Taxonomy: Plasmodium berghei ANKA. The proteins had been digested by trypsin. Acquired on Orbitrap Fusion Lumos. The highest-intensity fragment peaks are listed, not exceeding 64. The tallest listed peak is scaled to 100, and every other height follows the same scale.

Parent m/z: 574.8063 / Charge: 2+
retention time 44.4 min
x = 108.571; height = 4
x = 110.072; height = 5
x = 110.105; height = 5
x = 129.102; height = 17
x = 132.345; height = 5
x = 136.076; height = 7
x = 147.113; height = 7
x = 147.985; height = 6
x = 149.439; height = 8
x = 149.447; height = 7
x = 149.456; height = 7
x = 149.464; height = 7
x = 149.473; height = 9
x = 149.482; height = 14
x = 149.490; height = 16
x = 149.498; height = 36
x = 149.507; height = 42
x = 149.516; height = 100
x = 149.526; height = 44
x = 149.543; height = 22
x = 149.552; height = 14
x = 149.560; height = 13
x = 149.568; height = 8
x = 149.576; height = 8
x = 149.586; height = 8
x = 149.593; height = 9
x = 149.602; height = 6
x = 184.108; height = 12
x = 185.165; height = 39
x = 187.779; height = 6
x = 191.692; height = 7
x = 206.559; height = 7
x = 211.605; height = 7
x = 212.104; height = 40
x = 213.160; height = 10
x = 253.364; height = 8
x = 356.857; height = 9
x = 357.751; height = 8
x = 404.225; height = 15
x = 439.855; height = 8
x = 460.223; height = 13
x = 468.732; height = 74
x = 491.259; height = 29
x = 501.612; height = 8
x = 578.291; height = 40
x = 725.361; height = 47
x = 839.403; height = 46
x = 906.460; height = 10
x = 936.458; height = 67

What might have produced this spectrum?
1) IVPNFSSASAR | high

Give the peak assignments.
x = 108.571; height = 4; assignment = unknown
x = 110.072; height = 5; assignment = unknown
x = 110.105; height = 5; assignment = unknown
x = 129.102; height = 17; assignment = unknown
x = 132.345; height = 5; assignment = unknown
x = 136.076; height = 7; assignment = unknown
x = 147.113; height = 7; assignment = unknown
x = 147.985; height = 6; assignment = unknown
x = 149.439; height = 8; assignment = unknown
x = 149.447; height = 7; assignment = unknown
x = 149.456; height = 7; assignment = unknown
x = 149.464; height = 7; assignment = unknown
x = 149.473; height = 9; assignment = unknown
x = 149.482; height = 14; assignment = unknown
x = 149.490; height = 16; assignment = unknown
x = 149.498; height = 36; assignment = unknown
x = 149.507; height = 42; assignment = unknown
x = 149.516; height = 100; assignment = unknown
x = 149.526; height = 44; assignment = unknown
x = 149.543; height = 22; assignment = unknown
x = 149.552; height = 14; assignment = unknown
x = 149.560; height = 13; assignment = unknown
x = 149.568; height = 8; assignment = unknown
x = 149.576; height = 8; assignment = unknown
x = 149.586; height = 8; assignment = unknown
x = 149.593; height = 9; assignment = unknown
x = 149.602; height = 6; assignment = unknown
x = 184.108; height = 12; assignment = PN-CO internal
x = 185.165; height = 39; assignment = a2+
x = 187.779; height = 6; assignment = unknown
x = 191.692; height = 7; assignment = unknown
x = 206.559; height = 7; assignment = unknown
x = 211.605; height = 7; assignment = unknown
x = 212.104; height = 40; assignment = PN internal
x = 213.160; height = 10; assignment = b2+
x = 253.364; height = 8; assignment = unknown
x = 356.857; height = 9; assignment = unknown
x = 357.751; height = 8; assignment = unknown
x = 404.225; height = 15; assignment = y4+
x = 439.855; height = 8; assignment = unknown
x = 460.223; height = 13; assignment = y9-NH3++
x = 468.732; height = 74; assignment = y9++
x = 491.259; height = 29; assignment = y5+
x = 501.612; height = 8; assignment = unknown
x = 578.291; height = 40; assignment = y6+
x = 725.361; height = 47; assignment = y7+
x = 839.403; height = 46; assignment = y8+
x = 906.460; height = 10; assignment = unknown
x = 936.458; height = 67; assignment = y9+

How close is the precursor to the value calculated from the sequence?
Theoretical m/z = 574.8066, thus error = -0.5 ppm.

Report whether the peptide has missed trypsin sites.
Count: 0.

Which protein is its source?
Polyadenylate-binding protein-interacting protein 1, putative (PBANKA_0939600, A0A509AJ49), residues 1823 to 1833.